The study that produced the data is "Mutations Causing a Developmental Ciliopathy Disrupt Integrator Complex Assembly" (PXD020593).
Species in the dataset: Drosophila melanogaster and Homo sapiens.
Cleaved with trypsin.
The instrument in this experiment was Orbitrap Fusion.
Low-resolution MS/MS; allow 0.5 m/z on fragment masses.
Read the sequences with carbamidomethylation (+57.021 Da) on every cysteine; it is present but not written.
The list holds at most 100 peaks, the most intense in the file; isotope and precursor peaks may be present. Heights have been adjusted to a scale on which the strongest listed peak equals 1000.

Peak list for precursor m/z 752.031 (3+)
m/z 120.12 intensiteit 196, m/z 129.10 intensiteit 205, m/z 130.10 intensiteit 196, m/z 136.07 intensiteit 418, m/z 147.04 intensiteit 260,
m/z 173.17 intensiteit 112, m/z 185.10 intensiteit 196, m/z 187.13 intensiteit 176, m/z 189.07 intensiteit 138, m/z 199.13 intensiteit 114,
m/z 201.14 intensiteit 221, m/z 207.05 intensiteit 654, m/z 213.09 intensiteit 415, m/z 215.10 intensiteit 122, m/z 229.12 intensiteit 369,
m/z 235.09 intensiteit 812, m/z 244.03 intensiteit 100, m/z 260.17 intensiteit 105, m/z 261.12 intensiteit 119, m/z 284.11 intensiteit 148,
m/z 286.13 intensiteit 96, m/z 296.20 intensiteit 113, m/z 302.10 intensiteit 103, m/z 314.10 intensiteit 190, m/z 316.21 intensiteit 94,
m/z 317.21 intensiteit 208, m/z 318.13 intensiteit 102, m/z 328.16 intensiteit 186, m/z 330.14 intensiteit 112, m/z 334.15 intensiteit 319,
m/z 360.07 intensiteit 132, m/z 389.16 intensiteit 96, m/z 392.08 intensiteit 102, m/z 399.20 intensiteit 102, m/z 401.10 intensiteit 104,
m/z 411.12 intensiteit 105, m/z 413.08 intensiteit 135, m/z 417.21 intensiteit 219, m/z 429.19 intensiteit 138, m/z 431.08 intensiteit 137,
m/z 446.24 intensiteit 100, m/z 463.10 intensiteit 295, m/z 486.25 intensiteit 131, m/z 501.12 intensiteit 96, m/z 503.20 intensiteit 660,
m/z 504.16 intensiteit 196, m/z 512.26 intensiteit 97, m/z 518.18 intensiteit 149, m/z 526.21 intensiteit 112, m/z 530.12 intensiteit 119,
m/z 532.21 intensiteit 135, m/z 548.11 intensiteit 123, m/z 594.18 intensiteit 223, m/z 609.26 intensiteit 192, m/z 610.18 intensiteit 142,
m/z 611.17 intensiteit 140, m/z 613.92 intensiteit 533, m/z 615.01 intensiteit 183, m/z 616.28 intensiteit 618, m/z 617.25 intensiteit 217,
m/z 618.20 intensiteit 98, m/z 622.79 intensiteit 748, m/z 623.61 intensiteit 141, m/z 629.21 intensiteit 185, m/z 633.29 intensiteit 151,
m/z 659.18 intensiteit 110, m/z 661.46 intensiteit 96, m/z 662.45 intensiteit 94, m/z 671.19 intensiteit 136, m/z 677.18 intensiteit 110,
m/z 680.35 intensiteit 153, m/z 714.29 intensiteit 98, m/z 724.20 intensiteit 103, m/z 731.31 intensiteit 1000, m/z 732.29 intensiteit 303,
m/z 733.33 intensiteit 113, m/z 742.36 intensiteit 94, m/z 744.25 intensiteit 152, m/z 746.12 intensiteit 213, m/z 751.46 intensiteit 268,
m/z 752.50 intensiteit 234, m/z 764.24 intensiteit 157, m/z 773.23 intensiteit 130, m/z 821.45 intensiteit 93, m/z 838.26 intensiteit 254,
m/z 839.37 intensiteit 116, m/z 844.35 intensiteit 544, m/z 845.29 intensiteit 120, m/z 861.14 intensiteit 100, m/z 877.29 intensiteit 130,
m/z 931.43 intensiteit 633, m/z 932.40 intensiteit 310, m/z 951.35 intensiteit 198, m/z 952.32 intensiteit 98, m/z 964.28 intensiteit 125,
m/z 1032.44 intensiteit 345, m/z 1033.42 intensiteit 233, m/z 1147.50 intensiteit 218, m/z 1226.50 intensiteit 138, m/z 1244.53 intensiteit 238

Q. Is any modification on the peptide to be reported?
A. None to report.

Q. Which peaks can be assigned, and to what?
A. immonium Y 136.07, y(1) 147.04, a(2) 207.05, b(2) 235.09, y(2) 260.17, y(3) 317.21, b(3) 334.15, y(4)-NH3 429.19, y(4) 446.24, b(4) 463.10, y(5) 503.20, y(5) M+1 504.16, b(5) 594.18, y(12)-H2O^2 613.92, y(6) 616.28, y(6) M+1 617.25, y(12)^2 622.79, y(13)^2 680.35, y(7)-NH3 714.29, y(7) 731.31, y(7) M+1 732.29, parent-H2O^3 746.12, b(7)-H2O 764.24, y(8) 844.35, y(8) M+1 845.29, b(8)-H2O 877.29, y(9) 931.43, y(9) M+1 932.40, y(10) 1032.44, y(10) M+1 1033.42, y(11) 1147.50, y(12) 1244.53

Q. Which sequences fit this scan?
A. AYVEMSTIDPDTSLDIGEGIK, probability 0.99

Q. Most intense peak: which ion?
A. The ion at m/z 731.31 is y(7), corresponding to the last 7 residues (DIGEGIK), charge 1+.

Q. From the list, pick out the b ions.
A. b2, b3, b4 and b5.

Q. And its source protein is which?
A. Cytokine-like nuclear factor N-PAC (Ndf, Q8T079, Drosophila melanogaster), residues 405 to 425.